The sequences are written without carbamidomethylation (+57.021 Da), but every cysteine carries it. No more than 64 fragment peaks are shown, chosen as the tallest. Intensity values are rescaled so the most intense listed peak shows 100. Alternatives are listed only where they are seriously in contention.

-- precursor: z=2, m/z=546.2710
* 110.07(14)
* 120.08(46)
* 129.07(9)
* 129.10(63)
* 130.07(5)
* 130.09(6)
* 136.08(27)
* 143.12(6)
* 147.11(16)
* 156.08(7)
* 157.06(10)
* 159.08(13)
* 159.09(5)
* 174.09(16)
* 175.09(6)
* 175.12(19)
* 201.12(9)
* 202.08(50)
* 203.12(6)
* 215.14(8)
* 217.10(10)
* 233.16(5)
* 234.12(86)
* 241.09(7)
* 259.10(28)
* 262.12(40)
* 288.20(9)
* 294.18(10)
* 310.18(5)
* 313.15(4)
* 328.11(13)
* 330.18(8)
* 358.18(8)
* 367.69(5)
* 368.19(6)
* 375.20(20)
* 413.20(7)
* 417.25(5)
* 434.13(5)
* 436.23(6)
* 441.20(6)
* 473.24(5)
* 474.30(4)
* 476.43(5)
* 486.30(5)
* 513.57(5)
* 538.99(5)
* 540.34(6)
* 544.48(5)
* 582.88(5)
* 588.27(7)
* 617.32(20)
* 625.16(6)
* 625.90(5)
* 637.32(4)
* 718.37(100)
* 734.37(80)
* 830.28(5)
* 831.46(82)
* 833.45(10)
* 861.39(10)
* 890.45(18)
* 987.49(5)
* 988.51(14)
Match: NSGVPDDIFK [firm]
Molecular formula: C48H74N12O17
Error: -1.9 ppm
Matched intensity: 38%
Cleavages seen: 6 of 9
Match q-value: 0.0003
Precursor neutral mass: 1090.527 Da
Ions assigned:
147.11	y1+ +K
294.18	y2+ +F
637.32	y5+ +DDI
734.37	y6+ +P
367.69	y6++
833.45	y7+ +V
890.45	y8+ +G
202.08	b2+ +NS
259.10	b3+ +G
358.18	b4+ +V
129.10	y1-H2O+
130.09	y1-NH3+
241.09	b3-H2O+
174.09	a2+
330.18	a4+
328.11	internal-PDD
441.20	internal-PDDI
588.27	internal-PDDIF
120.08	imm. F

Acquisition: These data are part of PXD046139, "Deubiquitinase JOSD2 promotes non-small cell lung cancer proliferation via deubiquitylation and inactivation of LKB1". The sample originates from Homo sapiens. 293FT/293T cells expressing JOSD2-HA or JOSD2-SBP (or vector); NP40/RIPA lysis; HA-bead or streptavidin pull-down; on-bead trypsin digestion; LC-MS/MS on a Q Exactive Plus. Proteolytic enzyme: trypsin. MS2 spectra: HCD, acquired on Q Exactive Plus.